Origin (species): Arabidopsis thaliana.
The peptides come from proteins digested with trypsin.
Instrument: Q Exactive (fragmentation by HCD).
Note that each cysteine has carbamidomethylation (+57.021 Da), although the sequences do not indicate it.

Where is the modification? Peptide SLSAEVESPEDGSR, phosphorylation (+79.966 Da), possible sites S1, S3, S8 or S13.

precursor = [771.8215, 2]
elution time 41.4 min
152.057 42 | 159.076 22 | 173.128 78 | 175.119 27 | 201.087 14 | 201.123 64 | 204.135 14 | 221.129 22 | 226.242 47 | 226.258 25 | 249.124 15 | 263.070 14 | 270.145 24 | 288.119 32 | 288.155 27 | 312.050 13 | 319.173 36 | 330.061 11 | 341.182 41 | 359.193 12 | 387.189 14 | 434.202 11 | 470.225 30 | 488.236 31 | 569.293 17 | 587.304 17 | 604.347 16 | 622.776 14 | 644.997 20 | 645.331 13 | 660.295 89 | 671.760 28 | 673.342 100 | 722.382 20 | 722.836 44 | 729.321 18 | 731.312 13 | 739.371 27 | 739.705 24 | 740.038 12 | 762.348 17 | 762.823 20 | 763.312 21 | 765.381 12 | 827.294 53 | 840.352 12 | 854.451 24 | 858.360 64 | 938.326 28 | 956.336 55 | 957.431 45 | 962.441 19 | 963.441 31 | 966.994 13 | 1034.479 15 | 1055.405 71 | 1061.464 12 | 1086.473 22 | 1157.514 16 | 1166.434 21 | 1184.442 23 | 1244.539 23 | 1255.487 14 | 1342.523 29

SLSAEVES(ph)PEDGSR, with S8 as the site. Placement on S8 fits y7 at 827.294, y8 at 956.336 and y9 at 1055.405; placement on S3 does not. The evidence from y3 at 319.173, y4 at 434.202 and y6 at 660.295 fits S8 and not S13. S8, not S1, is consistent with b2 at 201.123, y8 at 956.336 and y9 at 1055.405.

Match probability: 99%
What each peak is:
175.119,y1 +R
319.173,y3 +GS
434.202,y4 +D
660.295,y6 +PE
827.294,y7 +S(ph)
956.336,y8 +E
1055.405,y9 +V
1184.442,y10 +E
1255.487,y11 +A
1342.523,y12 +S
671.760,y12 2+
201.123,b2 +SL
288.155,b3 +S
359.193,b4 +A
488.236,b5 +E
587.304,b6 +V
729.321,y7-H3PO4
858.360,y8-H3PO4
938.326,y8-H2O
957.431,y9-H3PO4
1086.473,y10-H3PO4
1166.434,y10-H2O
1157.514,y11-H3PO4
1244.539,y12-H3PO4
622.776,y12-H3PO4 2+
270.145,b3-H2O
341.182,b4-H2O
470.225,b5-H2O
569.293,b6-H2O
173.128,a2
722.836,precursor-H3PO4 2+
763.312,precursor-NH3 2+
159.076,internal SA
201.087,internal AE
288.119,internal SAE
387.189,internal SAEV